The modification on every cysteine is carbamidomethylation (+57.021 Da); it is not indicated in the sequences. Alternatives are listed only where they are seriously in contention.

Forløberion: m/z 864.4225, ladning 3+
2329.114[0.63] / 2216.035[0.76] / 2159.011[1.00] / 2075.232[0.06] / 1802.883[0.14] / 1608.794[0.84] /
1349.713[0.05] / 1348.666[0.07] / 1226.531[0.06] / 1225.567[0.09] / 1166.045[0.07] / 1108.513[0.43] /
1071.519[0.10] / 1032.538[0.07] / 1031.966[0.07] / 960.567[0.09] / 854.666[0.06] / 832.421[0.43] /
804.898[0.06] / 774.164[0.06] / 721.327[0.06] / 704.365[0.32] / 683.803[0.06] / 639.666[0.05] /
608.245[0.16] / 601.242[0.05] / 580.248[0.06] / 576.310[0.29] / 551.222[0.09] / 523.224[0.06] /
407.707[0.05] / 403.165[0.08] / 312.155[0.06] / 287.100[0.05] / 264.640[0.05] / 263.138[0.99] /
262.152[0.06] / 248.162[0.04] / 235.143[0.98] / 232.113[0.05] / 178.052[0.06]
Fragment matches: 262.152 y2, 576.310 y6, 704.365 y7, 832.421 y8, 1032.538 y10, 1348.666 y13, 1608.794 y15, 804.898 y15 2+, 1802.883 y17, 2159.011 y21, 2216.035 y22, 1108.513 y22 2+, 2329.114 y23, 263.138 b2, 407.707 y8-H2O 2+, 1225.567 b12-H2O, 235.143 a2, 551.222 int(PGSDGH)
Possible sequences:
* VYLGPGSDGHPYSTQSIQQGSAVSR [probable]
Mods: none
Formula: C111H171N33O39
Precursor error: +1.7 ppm
Intensity explained: 83%
Bond coverage: 11 of 24
Protein's organism: Homo sapiens
Order taken from the database: V1-Y2, P5-D8, G9-H10, P11-Y12, S13-Q15, S16-I17, G20-V23, S24-R25

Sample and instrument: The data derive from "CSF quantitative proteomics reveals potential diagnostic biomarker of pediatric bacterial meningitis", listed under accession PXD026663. Biological source: Homo sapiens. The sample: material: cerebrospinal fluid. Cleavage enzyme: trypsin. Acquisition was done on Q Exactive. The peak lists were processed by MaxQuant, which moves fragments of known charge to their 1+ m/z.